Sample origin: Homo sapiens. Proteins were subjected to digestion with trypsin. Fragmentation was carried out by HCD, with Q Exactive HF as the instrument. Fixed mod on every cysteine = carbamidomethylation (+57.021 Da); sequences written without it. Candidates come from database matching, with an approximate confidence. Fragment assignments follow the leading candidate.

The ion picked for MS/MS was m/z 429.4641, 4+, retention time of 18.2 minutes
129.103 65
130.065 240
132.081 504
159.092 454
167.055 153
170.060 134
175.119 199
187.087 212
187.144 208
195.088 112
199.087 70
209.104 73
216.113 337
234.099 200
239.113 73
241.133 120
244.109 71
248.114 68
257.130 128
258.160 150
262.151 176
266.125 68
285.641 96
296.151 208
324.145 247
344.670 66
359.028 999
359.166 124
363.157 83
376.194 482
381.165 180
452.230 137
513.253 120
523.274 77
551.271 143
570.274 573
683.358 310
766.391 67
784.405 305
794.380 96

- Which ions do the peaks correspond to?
  175.119 (y1 +R) | 262.151 (y2 +S) | 376.194 (y3 +N) | 513.253 (y4 +H) | 257.130 (y4^2) | 570.274 (y5 +G) | 285.641 (y5^2) | 683.358 (y6 +L) | 784.405 (y7 +T) | 244.109 (b2 +GW) | 381.165 (b3 +H) | 794.380 (b7) | 359.166 (y3-17) | 766.391 (y7-18) | 452.230 (y8-18^2) | 363.157 (b3-18) | 216.113 (a2) | 195.088 (internal-GH) | 209.104 (internal-AH) | 239.113 (internal-HT) | 266.125 (internal-GAH) | 296.151 (internal-WH-28) | 324.145 (internal-WH) | 159.092 (imm(W))

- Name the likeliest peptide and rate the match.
  GWHWVGAHTLGHNSR
Reliability: 99%

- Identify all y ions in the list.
  y1, y2, y3, y4, y5, y6 and y7.

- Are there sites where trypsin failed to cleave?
  Missed sites: 0.